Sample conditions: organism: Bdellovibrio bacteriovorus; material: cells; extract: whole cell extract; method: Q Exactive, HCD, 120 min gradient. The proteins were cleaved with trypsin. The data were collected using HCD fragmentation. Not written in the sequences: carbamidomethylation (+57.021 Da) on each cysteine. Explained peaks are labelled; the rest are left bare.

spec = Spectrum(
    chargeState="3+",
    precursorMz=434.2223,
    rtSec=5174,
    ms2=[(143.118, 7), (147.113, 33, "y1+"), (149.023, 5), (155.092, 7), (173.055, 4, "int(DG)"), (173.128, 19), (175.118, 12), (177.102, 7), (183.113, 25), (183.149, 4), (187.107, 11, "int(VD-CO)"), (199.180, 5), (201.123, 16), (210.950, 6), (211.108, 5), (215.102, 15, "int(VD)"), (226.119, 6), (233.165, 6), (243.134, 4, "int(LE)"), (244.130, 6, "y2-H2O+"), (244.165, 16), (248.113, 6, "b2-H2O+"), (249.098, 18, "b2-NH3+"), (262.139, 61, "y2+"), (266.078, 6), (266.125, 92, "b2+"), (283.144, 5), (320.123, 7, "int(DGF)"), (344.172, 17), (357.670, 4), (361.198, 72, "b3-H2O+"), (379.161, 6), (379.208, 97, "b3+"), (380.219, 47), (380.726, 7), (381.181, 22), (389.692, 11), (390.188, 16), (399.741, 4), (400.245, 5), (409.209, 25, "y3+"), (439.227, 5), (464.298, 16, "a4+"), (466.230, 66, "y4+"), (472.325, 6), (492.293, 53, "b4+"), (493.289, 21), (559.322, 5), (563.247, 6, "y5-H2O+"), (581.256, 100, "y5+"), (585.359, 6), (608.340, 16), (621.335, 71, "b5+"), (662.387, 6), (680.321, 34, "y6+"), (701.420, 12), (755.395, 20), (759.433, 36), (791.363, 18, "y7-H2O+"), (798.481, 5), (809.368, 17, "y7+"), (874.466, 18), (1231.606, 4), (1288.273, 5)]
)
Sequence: HQLLEVDGFDK, probability 0.99
Modifications: none
Precursor error: -0.6 ppm
Cleavages seen: 9 of 10